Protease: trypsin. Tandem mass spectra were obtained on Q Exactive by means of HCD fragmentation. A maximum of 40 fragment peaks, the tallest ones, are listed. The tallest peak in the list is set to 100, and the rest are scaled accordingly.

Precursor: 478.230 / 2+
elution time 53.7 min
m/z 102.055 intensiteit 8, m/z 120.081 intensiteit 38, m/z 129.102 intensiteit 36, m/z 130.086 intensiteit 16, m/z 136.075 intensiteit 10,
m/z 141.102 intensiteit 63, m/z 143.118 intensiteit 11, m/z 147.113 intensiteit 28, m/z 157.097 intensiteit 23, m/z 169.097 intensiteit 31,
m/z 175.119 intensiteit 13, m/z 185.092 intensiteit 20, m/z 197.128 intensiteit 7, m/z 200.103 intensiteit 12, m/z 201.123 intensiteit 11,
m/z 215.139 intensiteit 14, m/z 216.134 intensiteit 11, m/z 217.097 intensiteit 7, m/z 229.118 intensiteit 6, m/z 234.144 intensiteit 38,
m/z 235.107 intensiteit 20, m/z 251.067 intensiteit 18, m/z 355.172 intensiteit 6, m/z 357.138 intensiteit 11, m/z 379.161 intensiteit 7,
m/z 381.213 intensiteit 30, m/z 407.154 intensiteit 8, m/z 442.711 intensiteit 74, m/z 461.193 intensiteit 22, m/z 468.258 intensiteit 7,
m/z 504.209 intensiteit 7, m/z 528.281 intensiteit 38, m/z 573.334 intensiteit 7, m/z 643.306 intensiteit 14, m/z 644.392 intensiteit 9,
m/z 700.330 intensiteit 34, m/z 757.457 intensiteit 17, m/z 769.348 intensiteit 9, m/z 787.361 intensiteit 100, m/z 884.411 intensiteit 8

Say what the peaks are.
- 147.11: y1
- 234.14: y2
- 381.21: y3
- 528.28: y4
- 643.31: y5
- 700.33: y6
- 787.36: y7
- 884.41: y8
- 442.71: y8++
- 169.10: b2
- 129.10: y1-H2O
- 130.09: y1-NH3
- 216.13: y2-H2O
- 769.35: y7-H2O
- 141.10: a2
- 157.10: int PS-CO
- 185.09: int PS
- 217.10: int FS-H2O
- 235.11: int FS
- 357.14: int PSGN(deam)
- 407.15: int SGN(deam)F
- 504.21: int PSGN(deam)F
- 120.08: Imm-F

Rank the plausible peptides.
1. APSGN(deam)FFSK: secure

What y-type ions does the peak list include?
y1, y2, y3, y4, y5, y6, y7 and y8.

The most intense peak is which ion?
mz=787.361; ion=y7; description=the last 7 residues (SGNFFSK), charge 1+

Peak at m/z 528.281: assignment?
The ion observed at m/z 528.281 is y4. It represents the last 4 residues (FFSK), charge 1+.

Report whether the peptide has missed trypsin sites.
There are none.